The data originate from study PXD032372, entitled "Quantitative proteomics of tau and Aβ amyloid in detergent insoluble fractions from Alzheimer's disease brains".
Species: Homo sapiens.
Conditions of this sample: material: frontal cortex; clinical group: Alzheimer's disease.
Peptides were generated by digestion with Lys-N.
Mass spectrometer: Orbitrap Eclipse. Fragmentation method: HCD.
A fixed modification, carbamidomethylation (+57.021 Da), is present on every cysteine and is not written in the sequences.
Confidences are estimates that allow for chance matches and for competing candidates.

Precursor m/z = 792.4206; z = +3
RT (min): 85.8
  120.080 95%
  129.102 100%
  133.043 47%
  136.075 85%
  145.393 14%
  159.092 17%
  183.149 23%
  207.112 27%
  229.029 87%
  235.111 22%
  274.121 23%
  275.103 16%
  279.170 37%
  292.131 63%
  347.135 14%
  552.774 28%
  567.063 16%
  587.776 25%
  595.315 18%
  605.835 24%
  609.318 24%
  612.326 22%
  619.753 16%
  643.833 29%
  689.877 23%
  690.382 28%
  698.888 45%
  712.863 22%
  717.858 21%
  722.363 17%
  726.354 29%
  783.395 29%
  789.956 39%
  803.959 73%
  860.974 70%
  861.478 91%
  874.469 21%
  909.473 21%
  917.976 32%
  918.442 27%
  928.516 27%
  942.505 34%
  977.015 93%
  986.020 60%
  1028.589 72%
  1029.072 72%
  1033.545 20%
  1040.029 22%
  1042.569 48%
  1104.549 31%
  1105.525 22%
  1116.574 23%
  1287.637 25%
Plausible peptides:
- KRPFERLPADVSPINYSLCL: strong, 90%
Modified residues: only the fixed ones
Molecular formula: C107H171N29O30S
Theoretical neutral mass: 2374.2467 Da
Mass error: -2.8 ppm
Intensity explained: 45%
Bond coverage: 7 of 19
Observed mass: 2374.240 Da
Assigned peaks:
- y2, 292.13
- b10++, 605.84
- b12++, 698.89
- b14++, 803.96
- b15++, 860.97
- b16++, 942.51
- b17++, 986.02
- b18++, 1042.57
- y2-H2O, 274.12
- b12-H2O++, 689.88
- b17-H2O++, 977.02
- imm. F, 120.08
- imm. C(cam), 133.04
- imm. Y, 136.08
- b12-H2O++ iso1, 690.38
- b15++ iso1, 861.48